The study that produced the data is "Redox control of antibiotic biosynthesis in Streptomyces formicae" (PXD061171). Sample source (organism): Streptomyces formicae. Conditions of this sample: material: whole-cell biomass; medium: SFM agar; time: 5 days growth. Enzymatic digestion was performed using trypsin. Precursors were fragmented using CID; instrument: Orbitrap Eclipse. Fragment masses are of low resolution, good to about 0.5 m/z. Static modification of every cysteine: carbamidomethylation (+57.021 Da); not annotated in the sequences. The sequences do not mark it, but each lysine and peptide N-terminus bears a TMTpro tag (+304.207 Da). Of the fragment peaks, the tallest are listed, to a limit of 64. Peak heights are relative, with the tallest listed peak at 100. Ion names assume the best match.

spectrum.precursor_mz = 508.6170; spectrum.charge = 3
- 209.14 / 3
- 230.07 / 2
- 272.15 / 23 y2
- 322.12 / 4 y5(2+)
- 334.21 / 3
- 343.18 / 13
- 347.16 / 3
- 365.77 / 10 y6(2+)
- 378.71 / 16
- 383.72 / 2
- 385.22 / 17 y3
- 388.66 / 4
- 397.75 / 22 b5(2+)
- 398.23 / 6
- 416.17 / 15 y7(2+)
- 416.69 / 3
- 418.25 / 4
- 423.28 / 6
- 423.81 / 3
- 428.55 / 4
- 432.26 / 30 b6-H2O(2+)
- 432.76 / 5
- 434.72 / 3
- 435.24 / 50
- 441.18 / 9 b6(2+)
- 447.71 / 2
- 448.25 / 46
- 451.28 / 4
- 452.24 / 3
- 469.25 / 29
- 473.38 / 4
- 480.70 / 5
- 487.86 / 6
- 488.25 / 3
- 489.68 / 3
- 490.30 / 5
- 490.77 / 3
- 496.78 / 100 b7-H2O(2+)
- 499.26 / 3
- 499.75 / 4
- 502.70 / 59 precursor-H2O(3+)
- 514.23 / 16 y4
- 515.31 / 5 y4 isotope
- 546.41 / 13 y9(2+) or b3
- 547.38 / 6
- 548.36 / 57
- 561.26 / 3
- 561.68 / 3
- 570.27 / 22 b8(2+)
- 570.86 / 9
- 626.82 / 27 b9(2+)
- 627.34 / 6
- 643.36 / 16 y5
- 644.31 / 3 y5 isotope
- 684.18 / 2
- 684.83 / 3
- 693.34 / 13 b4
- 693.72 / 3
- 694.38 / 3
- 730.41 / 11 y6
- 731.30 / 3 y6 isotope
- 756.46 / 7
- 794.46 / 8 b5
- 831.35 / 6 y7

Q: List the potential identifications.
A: AGLFTSEELPR
Reliability: 0.99

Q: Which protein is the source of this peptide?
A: Aromatic ring-opening dioxygenase (KY5_2589c, A0A291Q7Y4), residues 76 to 86.

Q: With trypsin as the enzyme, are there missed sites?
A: Zero.

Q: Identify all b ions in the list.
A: b4, b5, b6, b8 and b9.

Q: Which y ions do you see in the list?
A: y2, y3, y4, y5, y6 and y7.